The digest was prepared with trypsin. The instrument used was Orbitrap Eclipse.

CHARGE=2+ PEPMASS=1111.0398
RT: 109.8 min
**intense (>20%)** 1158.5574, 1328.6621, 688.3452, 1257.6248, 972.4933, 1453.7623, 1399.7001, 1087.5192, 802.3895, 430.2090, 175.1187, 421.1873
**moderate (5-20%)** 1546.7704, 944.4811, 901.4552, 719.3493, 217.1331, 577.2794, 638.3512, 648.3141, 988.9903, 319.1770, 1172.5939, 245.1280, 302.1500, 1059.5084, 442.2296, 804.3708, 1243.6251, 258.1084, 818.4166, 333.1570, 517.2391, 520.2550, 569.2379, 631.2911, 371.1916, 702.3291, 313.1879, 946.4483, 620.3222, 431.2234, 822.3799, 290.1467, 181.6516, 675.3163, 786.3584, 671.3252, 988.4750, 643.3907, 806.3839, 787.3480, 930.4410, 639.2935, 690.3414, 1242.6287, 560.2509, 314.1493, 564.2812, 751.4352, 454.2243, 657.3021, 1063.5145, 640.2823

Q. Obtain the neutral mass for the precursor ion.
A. 2220.065 Da, from (m/z − 1.00728) × 2.

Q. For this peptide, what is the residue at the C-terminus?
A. That is arginine (R).

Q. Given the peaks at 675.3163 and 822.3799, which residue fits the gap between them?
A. gap=147.0636; residue=phenylalanine (F); residue mass=147.0684

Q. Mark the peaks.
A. 175.1187 y1, 217.1331 internal PF-CO, 245.1280 internal PF, 258.1084 internal ADA, 290.1467 y2, 302.1500 internal PFG, 313.1879 internal AAVA, 333.1570 internal FGQ, 421.1873 y3, 430.2090 internal PFGQ, 520.2550 y4, 577.2794 internal PFGQF, 648.3141 internal PFGQFA, 657.3021 b7-H2O, 675.3163 b7, 688.3452 y6, 802.3895 y7, 804.3708 b8-H2O, 822.3799 b8, 901.4552 y8, 946.4483 b10-H2O, 972.4933 y9, 1063.5145 b11, 1087.5192 y10, 1158.5574 y11, 1257.6248 y12, 1328.6621 y13, 1399.7001 y14, 1546.7704 y15

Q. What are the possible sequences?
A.
* ASSPFGQFAAVADAVNPAVMDR [99%]